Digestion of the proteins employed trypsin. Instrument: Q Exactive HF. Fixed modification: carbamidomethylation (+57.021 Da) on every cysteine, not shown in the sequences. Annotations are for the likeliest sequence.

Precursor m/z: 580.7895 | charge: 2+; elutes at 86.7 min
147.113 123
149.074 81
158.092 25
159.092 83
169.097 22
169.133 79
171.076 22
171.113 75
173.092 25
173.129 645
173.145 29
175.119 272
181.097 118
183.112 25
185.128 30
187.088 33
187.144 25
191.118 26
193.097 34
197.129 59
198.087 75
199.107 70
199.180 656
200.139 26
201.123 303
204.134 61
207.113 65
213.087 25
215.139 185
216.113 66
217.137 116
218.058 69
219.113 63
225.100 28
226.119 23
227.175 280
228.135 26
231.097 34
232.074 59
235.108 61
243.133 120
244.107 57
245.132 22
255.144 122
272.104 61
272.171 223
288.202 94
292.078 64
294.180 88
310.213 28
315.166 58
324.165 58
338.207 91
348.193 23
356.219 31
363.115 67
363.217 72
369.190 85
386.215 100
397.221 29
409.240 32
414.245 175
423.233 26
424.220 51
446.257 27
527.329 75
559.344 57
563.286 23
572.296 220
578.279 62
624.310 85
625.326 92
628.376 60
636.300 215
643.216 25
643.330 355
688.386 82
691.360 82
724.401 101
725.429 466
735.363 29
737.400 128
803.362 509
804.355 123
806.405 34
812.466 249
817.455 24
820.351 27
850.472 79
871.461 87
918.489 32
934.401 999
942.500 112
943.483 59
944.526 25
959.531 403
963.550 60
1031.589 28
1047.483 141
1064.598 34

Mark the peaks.
158.092: y1-17, 159.092: immonium W, 175.119: y1, 199.180: a2, 227.175: b2, 255.144: y2-17, 272.171: y2, 363.115: int MCA, 369.190: y3-17, 386.215: y3, 572.296: y4, 643.330: y5, 803.362: y6, 934.401: y7, 1047.483: y8

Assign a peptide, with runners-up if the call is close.
IIMCAWNPR
Estimated confidence: 99%
Lower-ranked matches: -

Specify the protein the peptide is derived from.
Thymidylate synthase (TYMS, P04818), residues 177 to 185.

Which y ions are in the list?
y1, y2, y3, y4, y5, y6, y7 and y8.